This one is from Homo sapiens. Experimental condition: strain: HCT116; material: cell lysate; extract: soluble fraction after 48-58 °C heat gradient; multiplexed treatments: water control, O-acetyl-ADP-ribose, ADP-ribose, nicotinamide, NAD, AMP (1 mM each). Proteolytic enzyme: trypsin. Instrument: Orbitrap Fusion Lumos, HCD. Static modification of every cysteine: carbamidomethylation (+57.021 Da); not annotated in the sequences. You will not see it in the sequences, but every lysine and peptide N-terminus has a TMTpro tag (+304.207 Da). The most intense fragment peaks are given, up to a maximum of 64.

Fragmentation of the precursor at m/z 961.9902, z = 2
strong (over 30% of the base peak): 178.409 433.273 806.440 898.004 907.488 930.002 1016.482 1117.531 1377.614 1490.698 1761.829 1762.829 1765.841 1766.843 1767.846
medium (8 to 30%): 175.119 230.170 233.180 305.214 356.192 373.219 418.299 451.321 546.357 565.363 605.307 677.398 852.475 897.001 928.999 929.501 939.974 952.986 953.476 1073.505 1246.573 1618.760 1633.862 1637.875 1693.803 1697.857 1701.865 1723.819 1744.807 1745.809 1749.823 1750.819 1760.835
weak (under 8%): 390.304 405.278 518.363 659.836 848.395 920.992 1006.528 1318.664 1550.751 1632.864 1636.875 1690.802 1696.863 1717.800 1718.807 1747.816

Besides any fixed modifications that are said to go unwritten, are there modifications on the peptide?
Nope.

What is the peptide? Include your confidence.
1. QLMETPANEMTPTR, near certain

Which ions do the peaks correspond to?
175.119  y1
373.219  y3
605.307  y5
848.395  y7
1016.482  y9
1117.531  y10
1246.573  y11
1377.614  y12
1490.698  y13
433.273  b1
546.357  b2
677.398  b3
806.440  b4
907.488  b5
1318.664  b9
1550.751  b11
356.192  y3-NH3
405.278  a1
518.363  a2
952.986  parent-H2O^2
953.476  parent-NH3^2
305.214  cleaved tag

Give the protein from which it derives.
Cytosol aminopeptidase (LAP3, P28838), residues 201 to 214.

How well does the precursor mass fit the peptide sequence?
The expected m/z is 961.9854, making the error +5.0 ppm.

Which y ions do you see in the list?
y1, y3, y5, y7, y9, y10, y11, y12 and y13.